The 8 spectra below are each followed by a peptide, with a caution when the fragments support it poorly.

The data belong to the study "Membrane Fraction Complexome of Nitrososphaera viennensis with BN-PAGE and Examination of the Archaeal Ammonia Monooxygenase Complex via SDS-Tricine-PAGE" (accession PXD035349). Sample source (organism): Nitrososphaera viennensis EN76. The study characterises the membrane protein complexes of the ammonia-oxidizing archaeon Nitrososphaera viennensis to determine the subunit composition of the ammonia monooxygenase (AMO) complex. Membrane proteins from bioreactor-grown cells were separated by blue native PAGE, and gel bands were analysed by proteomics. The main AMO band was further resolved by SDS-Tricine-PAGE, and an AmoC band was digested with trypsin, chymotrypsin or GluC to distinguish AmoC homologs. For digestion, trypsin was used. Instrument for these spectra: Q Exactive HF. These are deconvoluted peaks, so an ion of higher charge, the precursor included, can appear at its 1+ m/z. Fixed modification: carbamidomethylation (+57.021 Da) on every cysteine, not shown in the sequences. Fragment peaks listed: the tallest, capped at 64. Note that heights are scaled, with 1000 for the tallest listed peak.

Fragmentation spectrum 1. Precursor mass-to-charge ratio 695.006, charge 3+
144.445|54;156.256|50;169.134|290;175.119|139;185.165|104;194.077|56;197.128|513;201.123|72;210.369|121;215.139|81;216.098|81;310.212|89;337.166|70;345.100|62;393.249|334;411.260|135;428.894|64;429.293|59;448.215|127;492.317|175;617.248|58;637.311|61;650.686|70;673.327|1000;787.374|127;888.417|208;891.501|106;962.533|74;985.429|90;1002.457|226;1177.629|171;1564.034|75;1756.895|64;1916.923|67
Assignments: 169.134 a2; 175.119 y1; 197.128 b2; 201.123 int(TV); 215.139 int(IT); 216.098 y4-NH3++; 310.212 b3; 337.166 y6++; 393.249 b4-H2O; 411.260 b4; 448.215 y4; 492.317 b5-H2O; 673.327 y6; 787.374 y7; 888.417 y8; 985.429 y9-NH3; 1002.457 y9
Suggested sequence: (+26.02)-VAITVNDNDLNTNPQGTDR, fairly high
Protein match: Uncharacterized protein (NVIE_016740, A0A060HS03) | Position in protein: 849-867

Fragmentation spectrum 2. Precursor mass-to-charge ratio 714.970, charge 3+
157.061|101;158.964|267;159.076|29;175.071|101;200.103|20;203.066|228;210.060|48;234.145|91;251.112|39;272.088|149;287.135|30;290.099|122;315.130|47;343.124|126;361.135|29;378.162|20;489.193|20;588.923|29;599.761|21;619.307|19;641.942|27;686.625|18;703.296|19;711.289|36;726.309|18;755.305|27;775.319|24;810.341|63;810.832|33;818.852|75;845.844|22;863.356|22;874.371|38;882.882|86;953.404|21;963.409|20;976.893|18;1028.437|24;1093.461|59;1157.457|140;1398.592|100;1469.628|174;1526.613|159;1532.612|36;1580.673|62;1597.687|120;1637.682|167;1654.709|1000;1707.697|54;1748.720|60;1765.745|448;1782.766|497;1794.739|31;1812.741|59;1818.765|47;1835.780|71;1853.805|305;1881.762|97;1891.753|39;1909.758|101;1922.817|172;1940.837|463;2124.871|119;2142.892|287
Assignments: 159.076 int(SA); 175.071 a2; 200.103 int(AQ); 203.066 b2; 234.145 y2; 272.088 b3-H2O; 287.135 int(SAQ); 290.099 b3; 343.124 b4-H2O; 361.135 b4; 489.193 b5; 726.309 y13-H2O++; 818.852 y15-H2O++; 882.882 y16-H2O++; 1028.437 y19++; 1398.592 y12; 1469.628 y13; 1580.673 y14-NH3; 1597.687 y14; 1637.682 y15-NH3; 1654.709 y15; 1765.745 y16-NH3; 1782.766 y16; 1835.780 y17-H2O; 1853.805 y17; 1881.762 a18; 1891.753 b18-H2O; 1909.758 b18; 1922.817 y18-H2O; 1940.837 y18; 2142.892 parent
Suggested sequence: SDSAQGQAAASQQQQQQESK plus a calcium ion in place of two protons (+37.947 Da), site not determined, low

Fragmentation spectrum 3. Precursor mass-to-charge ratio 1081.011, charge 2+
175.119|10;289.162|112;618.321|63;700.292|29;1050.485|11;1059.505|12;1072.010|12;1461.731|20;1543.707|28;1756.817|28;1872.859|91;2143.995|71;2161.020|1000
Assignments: 175.119 y1; 289.162 y2; 618.321 y5; 700.292 b6; 1059.505 y9-NH3; 1072.010 parent-H2O++; 1461.731 y13; 1543.707 b14; 1756.817 y16; 1872.859 b17; 2161.020 parent
Suggested sequence: FKETGDNTGIFVPDITDNR with a sodium ion in place of a proton (+21.982 Da) (unlocalised), low

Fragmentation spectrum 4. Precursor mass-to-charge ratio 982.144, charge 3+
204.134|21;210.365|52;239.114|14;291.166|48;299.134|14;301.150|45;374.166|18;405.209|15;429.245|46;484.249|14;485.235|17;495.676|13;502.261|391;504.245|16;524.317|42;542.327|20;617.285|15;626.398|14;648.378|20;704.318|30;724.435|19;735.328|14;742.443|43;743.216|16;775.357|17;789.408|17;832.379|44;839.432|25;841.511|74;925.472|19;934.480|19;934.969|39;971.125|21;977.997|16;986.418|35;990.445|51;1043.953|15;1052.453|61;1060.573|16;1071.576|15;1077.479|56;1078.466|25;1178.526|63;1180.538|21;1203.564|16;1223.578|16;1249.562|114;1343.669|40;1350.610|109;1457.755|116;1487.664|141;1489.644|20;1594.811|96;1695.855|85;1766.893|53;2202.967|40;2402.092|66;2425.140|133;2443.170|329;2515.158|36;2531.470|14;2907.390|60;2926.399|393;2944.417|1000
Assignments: 204.134 y2; 239.114 int(HT); 291.166 y3; 299.134 int(PNS); 301.150 b3; 405.209 y4; 429.245 b4; 484.249 y5-H2O; 485.235 y5-NH3; 502.261 y5; 524.317 b5-H2O; 542.327 b5; 617.285 y6; 704.318 y7; 724.435 b7-H2O; 735.328 y16-H2O++; 742.443 b7; 775.357 y8; 832.379 y9; 839.432 b16-H2O++; 841.511 b8; 925.472 b18-H2O++; 934.480 b18++; 990.445 y11; 1052.453 y22++; 1077.479 y12; 1178.526 y13; 1249.562 y14; 1350.610 y15; 1457.755 b14; 1487.664 y16; 1594.811 b15; 1695.855 b16; 1766.893 b17; 2202.967 y23; 2425.140 b25-H2O; 2443.170 b25; 2944.417 parent
Suggested sequence: KGDKLTVVN(+0.98)DDSAIHTATSGTGASDPNSGK, fairly high
Elemental formula: C120H198N36O50 | Protein match: Putative blue (Type 1) copper domain protein (NVIE_027550, A0A060HVG4) | Position in protein: 213-242

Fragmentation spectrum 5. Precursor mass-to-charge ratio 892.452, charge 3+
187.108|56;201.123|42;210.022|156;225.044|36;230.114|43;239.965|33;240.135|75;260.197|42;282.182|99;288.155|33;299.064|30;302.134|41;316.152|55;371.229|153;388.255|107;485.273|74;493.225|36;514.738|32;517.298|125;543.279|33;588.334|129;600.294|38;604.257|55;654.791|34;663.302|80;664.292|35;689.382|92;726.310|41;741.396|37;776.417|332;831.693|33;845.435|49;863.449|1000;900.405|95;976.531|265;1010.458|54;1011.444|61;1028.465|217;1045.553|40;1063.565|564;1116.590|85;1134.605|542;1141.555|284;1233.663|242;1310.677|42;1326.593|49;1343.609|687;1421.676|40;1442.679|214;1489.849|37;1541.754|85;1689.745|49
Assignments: 187.108 b2; 201.123 int(SL); 260.197 y2; 282.182 b3-H2O; 288.155 int(SIS); 302.134 int(SDV); 316.152 int(LSD); 371.229 b4; 388.255 y3; 485.273 b5; 517.298 y4; 588.334 y5; 600.294 b6; 689.382 y6; 776.417 y7; 845.435 y8-H2O; 863.449 y8; 900.405 b9; 976.531 y9; 1010.458 b10-H2O; 1011.444 b10-NH3; 1028.465 b10; 1045.553 y10-H2O; 1063.565 y10; 1116.590 y11-H2O; 1134.605 y11; 1141.555 b11; 1233.663 y12; 1326.593 b13-NH3; 1343.609 b13; 1442.679 b14; 1541.754 b15
Suggested sequence: VSLANN(+0.98)GDQQLSDVVASISSTAEQIK, fairly high
Elemental formula: C111H187N31O45 | Protein match: CARDB domain-containing protein (NVIE_028570, A0A060HUM0) | Position in protein: 319-344

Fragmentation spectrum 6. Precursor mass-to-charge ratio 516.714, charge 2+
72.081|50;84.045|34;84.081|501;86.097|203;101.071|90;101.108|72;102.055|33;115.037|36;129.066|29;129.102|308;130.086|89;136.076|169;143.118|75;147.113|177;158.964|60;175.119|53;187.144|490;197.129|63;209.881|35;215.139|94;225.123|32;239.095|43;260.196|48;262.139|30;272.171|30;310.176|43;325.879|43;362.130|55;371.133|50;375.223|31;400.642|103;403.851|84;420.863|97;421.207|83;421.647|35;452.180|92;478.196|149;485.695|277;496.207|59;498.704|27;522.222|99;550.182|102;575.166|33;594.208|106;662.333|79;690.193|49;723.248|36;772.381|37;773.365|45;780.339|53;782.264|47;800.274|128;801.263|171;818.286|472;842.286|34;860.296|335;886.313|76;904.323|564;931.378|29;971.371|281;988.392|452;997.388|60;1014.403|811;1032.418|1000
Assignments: 84.045 immonium E-H2O; 84.081 immonium K-NH3; 86.097 immonium L/I; 101.108 immonium K; 102.055 immonium E; 129.102 y1-H2O; 130.086 y1-NH3; 136.076 immonium Y; 147.113 y1; 187.144 a2; 197.129 b2-H2O; 215.139 b2; 310.176 y2; 400.642 y6-H2O++; 421.207 y3-H2O; 594.208 b5; 723.248 b6; 800.274 y6-H2O; 801.263 y6-NH3; 818.286 y6; 886.313 b7; 931.378 y7; 1032.418 parent
Suggested sequence: TIPEDEYK with a calcium ion in place of two protons (+37.947 Da); the site is not settled, fairly high
Protein match: ABC uptake transporter, substrate-binding protein (NVIE_024150, A0A060HND3) | Position in protein: 299-306

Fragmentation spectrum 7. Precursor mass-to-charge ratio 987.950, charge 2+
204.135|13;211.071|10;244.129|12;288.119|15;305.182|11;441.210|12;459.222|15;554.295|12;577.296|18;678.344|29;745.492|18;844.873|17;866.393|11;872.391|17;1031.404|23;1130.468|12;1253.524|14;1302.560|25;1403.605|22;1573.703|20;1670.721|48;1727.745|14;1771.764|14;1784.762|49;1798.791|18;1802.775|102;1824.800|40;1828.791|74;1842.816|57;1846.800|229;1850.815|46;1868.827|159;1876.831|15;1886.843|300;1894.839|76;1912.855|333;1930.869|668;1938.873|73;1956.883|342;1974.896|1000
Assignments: 204.135 y2; 244.129 b3; 305.182 y3; 441.210 b5-H2O; 459.222 b5; 554.295 b6-H2O; 577.296 y6; 678.344 y7; 866.393 y17++; 1031.404 y10; 1130.468 y11; 1302.560 y13; 1403.605 y14; 1670.721 b17; 1771.764 b18; 1828.791 b19; 1974.896 parent
Suggested sequence: SGVNTLTTAVGEETGTNTGK and a calcium ion in place of two protons (+37.947 Da), position not fixed by the fragments, low

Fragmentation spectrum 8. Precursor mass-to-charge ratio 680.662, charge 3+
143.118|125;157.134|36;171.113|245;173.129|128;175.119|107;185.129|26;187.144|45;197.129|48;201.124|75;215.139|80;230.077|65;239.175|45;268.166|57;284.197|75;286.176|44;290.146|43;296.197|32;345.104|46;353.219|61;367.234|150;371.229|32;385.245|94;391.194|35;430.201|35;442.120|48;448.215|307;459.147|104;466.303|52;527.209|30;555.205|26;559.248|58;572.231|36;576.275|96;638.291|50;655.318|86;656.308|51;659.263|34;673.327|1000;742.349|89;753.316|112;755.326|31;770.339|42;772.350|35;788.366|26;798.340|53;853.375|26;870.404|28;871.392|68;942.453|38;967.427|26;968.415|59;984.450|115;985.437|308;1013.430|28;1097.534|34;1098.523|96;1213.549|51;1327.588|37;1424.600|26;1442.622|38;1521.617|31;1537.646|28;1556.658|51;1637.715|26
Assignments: 143.118 a2; 157.134 int(AI-CO); 171.113 b2; 173.129 int(TV-CO); 175.119 y1; 185.129 int(AI); 187.144 int(IT-CO); 197.129 int(IT-H2O); 201.124 int(TV); 215.139 int(IT); 230.077 int(ND); 268.166 int(AIT-H2O); 284.197 b3; 286.176 int(AIT); 290.146 y2; 345.104 int(DND); 367.234 b4-H2O; 385.245 b4; 391.194 y3; 430.201 y4-H2O; 448.215 y4; 459.147 int(NDND); 466.303 b5-H2O; 559.248 y5-NH3; 576.275 y5; 655.318 y6-H2O; 673.327 y6; 753.316 y7-NH3; 770.339 y7; 853.375 y8-H2O; 871.392 y8; 942.453 b9; 967.427 y9-H2O; 968.415 y9-NH3; 985.437 y9; 1098.523 y10; 1213.549 y11; 1327.588 y12; 1424.600 y13-H2O; 1442.622 y13; 1556.658 y14; 1637.715 y15-H2O
Suggested sequence: VAITVNDNDLNTN(-17.03)PQGTDR, medium